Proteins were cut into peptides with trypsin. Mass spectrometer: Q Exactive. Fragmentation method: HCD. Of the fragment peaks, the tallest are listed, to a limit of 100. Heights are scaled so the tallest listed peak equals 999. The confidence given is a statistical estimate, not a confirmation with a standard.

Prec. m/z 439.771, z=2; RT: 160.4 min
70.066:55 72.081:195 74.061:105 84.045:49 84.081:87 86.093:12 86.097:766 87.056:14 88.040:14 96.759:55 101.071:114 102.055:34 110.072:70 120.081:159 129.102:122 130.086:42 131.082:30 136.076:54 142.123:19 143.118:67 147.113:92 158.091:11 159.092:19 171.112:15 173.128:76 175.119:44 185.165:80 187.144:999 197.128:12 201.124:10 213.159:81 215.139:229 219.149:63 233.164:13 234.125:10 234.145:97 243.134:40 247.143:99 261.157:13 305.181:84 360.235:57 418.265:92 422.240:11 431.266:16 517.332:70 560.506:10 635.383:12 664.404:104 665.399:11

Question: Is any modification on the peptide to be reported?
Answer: The answer is no.

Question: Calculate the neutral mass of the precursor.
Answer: M = (m/z − 1.00728) × 2 = 877.527 Da.

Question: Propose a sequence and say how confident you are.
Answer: TLFVIASK - 99%

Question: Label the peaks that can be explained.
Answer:
147.113	y1
234.145	y2
305.181	y3
418.265	y4
517.332	y5
664.404	y6
215.139	b2
129.102	y1-H2O
130.086	y1-NH3
201.124	y4-NH3 2+
197.128	b2-H2O
74.061	a1
187.144	a2
185.165	int(VI-CO)
213.159	int(VI)
219.149	int(FV-CO)
233.164	int(LF-CO)
247.143	int(FV)
261.157	int(LF)
431.266	int(FVIA)
72.081	imm V
84.081	imm K-NH3
86.097	imm L/I
120.081	imm F

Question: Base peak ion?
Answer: m/z 187.144 = a2; the first 2 residues (TL), charge 1+, minus CO.

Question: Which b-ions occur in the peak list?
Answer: b2.

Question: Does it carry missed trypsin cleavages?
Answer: No site was missed.